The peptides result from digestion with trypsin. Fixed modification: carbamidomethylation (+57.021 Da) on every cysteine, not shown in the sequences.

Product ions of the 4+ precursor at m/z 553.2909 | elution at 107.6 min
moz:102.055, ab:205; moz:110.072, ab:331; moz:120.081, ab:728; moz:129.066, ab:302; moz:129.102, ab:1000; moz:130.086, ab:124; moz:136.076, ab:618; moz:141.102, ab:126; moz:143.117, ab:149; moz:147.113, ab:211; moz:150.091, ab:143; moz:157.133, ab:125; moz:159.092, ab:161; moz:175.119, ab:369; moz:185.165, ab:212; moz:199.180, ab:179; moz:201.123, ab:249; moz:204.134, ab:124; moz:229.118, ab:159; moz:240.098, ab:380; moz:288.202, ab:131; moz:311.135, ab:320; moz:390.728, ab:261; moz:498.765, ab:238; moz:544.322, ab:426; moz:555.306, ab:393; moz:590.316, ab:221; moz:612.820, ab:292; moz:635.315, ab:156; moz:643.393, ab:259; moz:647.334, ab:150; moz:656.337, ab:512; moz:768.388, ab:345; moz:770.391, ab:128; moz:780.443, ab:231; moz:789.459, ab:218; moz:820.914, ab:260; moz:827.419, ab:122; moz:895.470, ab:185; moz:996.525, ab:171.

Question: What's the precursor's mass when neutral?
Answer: 2209.134 Da, i.e. (m/z − 1.00728) × 4.

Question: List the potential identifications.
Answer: EQALKTDLSDLTDHVQQLR [0.99]

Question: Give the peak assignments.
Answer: 102.055 (a1); 110.072 (immonium H); 175.119 (y1); 201.123 (internal LS); 229.118 (internal DL); 240.098 (b2-H2O); 288.202 (y2); 311.135 (b3-H2O); 390.728 (y6^2); 498.765 (y8^2); 544.322 (y4); 555.306 (y9^2); 590.316 (y15^3); 612.820 (y10^2); 643.393 (y5); 647.334 (y11-H2O^2); 656.337 (y11^2); 768.388 (b7-H2O); 770.391 (y13^2); 780.443 (y6); 820.914 (y14^2); 895.470 (y7); 996.525 (y8)

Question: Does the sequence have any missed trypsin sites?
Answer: Missed cleavage count: 1; located after K5.

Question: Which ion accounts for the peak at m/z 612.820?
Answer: The peak at m/z 612.820 comes from y10^2, that is, the last 10 residues (DLTDHVQQLR), charge 2+.

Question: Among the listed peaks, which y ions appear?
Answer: y1, y2, y4, y5, y6, y7, y8, y9, y10, y11, y13, y14 and y15.